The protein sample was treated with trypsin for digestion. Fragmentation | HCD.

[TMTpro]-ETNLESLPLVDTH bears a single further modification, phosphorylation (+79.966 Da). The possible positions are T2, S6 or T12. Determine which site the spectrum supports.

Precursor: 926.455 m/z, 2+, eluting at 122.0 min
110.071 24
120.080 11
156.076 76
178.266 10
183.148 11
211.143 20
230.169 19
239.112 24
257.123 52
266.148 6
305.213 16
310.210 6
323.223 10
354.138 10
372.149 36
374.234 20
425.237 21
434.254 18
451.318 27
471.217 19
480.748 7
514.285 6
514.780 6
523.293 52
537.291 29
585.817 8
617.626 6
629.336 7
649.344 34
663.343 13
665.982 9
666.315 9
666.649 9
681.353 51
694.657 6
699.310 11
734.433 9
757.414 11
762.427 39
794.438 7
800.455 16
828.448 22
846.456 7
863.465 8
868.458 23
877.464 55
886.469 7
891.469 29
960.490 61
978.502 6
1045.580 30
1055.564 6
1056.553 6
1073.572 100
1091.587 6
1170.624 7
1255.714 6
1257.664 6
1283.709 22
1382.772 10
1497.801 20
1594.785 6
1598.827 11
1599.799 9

Localized to S6: [TMTpro]-ETNLES[Phospho]LPLVDTH. A modification at S6 accounts for b3 at 649.344, b4 at 762.427 and b5 at 891.469, whereas one at T2 does not. Evidence: y2 at 257.123, y3 at 372.149 and y6 at 681.353. Fits S6. Does not fit T12.

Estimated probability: 99%
Peak labels: immonium H 110.071, y1 156.076, int LP-CO 183.148, int LP 211.143, y2-H2O 239.112, y2 257.123, whole tag 305.213, int PLV 310.210, y3-H2O 354.138, y3 372.149, int PLVD 425.237, b1 434.254, y4 471.217, b3 649.344, y6-H2O 663.343, y6 681.353, a4 734.433, b4 762.427, y7 794.438, y8-H3PO4 863.465, p-H3PO4(2+) 877.464, b5 891.469, b6-H3PO4 960.490, b7-H3PO4 1073.572, b8-H3PO4 1170.624, b9-H3PO4 1283.709, b10-H3PO4 1382.772, b11-H3PO4 1497.801